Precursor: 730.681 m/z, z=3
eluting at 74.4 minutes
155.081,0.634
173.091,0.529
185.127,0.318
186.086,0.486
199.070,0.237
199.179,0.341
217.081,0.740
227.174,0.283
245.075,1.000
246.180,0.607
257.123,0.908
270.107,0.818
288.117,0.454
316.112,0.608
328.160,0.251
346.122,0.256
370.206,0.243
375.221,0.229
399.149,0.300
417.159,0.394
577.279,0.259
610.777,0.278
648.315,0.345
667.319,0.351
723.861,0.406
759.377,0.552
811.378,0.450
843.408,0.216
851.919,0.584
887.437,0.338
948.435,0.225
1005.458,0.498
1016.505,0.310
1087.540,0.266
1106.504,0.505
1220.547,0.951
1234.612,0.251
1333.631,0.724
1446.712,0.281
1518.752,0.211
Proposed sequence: ATDEAGQALLNTGHYASDEVK
Conf.: confident
Formula: C92H144N26O36
Theoretical neutral mass: 2189.0237 Da
Intensity explained: 94%
Bonds covered: 16 of 20
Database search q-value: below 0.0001
Organism: Sparus aurata
Order not fixed by the main ion series: A1-T2, G6-Q7, S17-D18, V20-K21
Peak assignments: y2+ at 246.18; y3+ at 375.22; y5+ at 577.28; y6+ at 648.32; y7+ at 811.38; y8+ at 948.44; y9+ at 1005.46; y10+ at 1106.50; y11+ at 1220.55; y11++ at 610.78; y12+ at 1333.63; y12++ at 667.32; y13+ at 1446.71; y13++ at 723.86; y14++ at 759.38; y16++ at 851.92; y17++ at 887.44; b2+ at 173.09; b3+ at 288.12; b4+ at 417.16; y16-NH3++ at 843.41; b2-H2O+ at 155.08; b3-H2O+ at 270.11; b4-H2O+ at 399.15; int. AL at 185.13; int. GQ at 186.09; int. TD-H2O at 199.07; int. LL-CO at 199.18; int. TD at 217.08; int. LL at 227.17; int. DE at 245.08; int. AGQ at 257.12; int. DEA at 316.11; int. AGQA at 328.16; int. TDE at 346.12; int. GQAL at 370.21

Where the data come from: The sample comes from Sparus aurata. Sample conditions: material: skin mucus; treatment: hypoxia. Digestion of the proteins employed trypsin. The instrument used was Q Exactive.